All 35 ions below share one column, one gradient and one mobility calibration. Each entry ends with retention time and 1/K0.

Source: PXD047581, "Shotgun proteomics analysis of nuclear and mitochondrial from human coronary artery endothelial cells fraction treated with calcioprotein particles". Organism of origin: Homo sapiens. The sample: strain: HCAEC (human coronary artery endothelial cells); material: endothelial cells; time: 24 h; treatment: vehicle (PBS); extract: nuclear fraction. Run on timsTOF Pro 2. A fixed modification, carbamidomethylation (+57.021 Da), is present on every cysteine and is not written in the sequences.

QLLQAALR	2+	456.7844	22.3	0.809
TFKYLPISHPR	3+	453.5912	17.9	0.810
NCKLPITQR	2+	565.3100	11.0	0.879
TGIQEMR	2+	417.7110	10.4	0.761
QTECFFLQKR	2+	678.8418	18.7	0.979
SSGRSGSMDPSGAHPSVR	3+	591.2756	8.6	0.869
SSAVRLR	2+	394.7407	7.9	0.778
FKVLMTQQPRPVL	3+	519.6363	31.4	0.782
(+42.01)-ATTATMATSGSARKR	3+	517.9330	9.4	0.805
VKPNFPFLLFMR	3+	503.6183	49.3	0.774
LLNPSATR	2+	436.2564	11.6	0.790
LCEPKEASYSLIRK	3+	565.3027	16.7	0.877
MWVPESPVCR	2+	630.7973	29.0	0.889
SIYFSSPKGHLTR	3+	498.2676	15.0	0.775
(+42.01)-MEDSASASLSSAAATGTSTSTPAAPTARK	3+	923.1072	28.1	1.114
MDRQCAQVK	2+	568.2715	7.4	0.902
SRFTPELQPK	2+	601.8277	14.3	0.917
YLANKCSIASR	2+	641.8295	9.6	0.947
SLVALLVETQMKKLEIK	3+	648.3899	46.0	0.916
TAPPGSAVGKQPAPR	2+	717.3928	9.0	0.992
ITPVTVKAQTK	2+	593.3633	10.6	0.932
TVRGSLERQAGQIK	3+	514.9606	10.0	0.825
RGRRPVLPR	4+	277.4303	7.5	0.653
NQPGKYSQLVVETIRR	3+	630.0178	22.2	0.879
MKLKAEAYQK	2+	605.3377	8.5	0.955
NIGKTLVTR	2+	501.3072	10.5	0.851
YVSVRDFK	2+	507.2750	13.6	0.841
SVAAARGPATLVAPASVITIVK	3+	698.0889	41.5	1.014
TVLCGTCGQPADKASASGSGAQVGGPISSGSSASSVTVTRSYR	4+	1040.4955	23.6	0.986
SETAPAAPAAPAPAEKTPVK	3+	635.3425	15.6	0.818
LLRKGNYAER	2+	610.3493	7.7	0.929
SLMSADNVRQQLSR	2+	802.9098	21.4	1.074
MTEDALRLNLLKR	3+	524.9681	27.7	0.807
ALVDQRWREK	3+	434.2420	11.4	0.701
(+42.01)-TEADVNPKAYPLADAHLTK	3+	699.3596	29.5	0.991